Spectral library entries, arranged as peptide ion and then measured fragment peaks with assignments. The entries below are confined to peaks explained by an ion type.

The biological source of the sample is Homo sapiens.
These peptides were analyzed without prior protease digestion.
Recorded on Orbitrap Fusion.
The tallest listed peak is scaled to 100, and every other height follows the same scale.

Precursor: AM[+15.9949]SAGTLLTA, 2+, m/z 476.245
86.096 66 L/I immonium
90.055 6 y1
173.092 12 y2-H2O
191.103 98 y2
215.139 10 int. TL
219.080 14 b2
286.177 8 y3-H2O
288.102 6 b3-H2O
304.187 6 y3
306.112 8 b3
359.139 6 b4-H2O
517.208 14 b6-H2O
535.219 10 b6
584.304 8 b7-CH4SO
630.291 36 b7-H2O
648.303 44 b7
697.388 14 b8-CH4SO
715.397 17 y8-H2O
733.395 8 a8
743.376 50 b8-H2O
761.386 96 b8
834.440 8 a9
844.423 22 b9-H2O
862.434 100 b9
951.481 7 prec
Reliability: high, 99%

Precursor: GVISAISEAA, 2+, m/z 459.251
84.044 10 E-H2O immonium
86.096 100 L/I immonium
102.055 13 E immonium
129.102 44 a2
157.097 21 b2
161.092 43 y2
173.128 9 int. IS-CO
183.113 13 int. IS-H2O
189.087 10 int. SE-CO
201.123 11 int. IS
217.082 25 int. SE
254.150 13 int. ISA-H2O
270.181 12 b3
272.161 7 int. ISA
288.119 19 int. SEA
377.167 42 y4
410.240 19 b5-H2O
428.251 29 b5
490.251 7 y5
541.336 44 b6
648.320 8 y7
739.399 20 b8-H2O
757.409 24 b8
761.405 13 y8
810.435 8 b9-H2O
828.447 42 b9
Reliability: high, 99%

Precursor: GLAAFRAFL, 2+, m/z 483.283
86.096 49 L/I immonium
120.080 13 F immonium
132.102 7 y1
143.118 75 a2
171.113 36 b2
242.150 12 b3
313.188 6 b4
398.229 7 y7++
474.279 4 prec-H2O++
506.308 4 y4
616.356 5 b6
653.379 46 y5
724.415 52 y6
795.452 100 y7
834.459 21 b8
965.555 36 prec
Reliability: high, 99%

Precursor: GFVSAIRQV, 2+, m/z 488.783
86.096 40 L/I immonium
118.086 8 y1
120.081 19 F immonium
131.082 4 int. SA-CO
159.076 7 int. SA
177.102 29 a2
205.097 19 b2
304.166 11 b3
402.246 9 y3
479.776 5 prec-H2O++
480.271 16 prec-NH3++
515.331 23 y4
586.368 22 y5
673.399 100 y6
731.419 5 b7
772.467 43 y7
Reliability: high, 99%